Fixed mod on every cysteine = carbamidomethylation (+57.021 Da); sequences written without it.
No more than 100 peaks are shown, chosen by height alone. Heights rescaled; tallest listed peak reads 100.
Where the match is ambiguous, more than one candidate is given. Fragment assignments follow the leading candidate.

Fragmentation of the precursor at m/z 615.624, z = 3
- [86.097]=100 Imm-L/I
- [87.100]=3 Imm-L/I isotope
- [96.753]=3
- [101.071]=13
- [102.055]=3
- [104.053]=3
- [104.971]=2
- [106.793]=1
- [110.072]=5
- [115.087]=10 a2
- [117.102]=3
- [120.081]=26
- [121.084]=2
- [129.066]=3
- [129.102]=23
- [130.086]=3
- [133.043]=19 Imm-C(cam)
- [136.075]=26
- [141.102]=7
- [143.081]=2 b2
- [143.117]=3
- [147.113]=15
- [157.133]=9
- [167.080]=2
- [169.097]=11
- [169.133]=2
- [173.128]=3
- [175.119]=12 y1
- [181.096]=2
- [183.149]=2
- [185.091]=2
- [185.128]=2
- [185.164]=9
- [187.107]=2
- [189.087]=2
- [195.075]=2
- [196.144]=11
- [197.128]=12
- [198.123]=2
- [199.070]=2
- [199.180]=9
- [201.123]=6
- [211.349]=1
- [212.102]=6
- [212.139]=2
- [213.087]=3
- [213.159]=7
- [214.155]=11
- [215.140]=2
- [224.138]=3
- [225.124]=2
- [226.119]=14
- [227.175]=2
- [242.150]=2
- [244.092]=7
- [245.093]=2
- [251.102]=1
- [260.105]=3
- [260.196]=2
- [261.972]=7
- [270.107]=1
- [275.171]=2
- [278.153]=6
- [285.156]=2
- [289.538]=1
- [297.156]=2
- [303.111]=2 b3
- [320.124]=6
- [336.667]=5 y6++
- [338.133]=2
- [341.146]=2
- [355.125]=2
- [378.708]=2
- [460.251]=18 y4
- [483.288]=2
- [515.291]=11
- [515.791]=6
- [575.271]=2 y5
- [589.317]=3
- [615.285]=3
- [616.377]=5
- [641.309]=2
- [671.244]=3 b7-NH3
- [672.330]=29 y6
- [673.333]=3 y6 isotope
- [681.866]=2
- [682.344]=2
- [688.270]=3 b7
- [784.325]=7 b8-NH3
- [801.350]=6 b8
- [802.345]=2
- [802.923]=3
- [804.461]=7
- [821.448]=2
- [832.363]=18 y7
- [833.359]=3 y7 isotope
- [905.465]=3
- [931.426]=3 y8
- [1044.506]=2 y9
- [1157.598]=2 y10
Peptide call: AACDNGVIIVCPDTSPR
Estimated confidence: very strong, 99%
Explained intensity: 39%; Bonds covered: 10 of 16; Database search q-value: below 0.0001; Observed mass: 1843.850 Da; Residues the ladder does not order: D4-V7, T14-P16

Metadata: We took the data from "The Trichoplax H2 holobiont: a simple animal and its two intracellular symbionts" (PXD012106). Sample organism: Trichoplax sp. H2. Conditions of this sample: material: whole animals. Digest: trypsin. MS/MS on Q Exactive, fragmentation by HCD.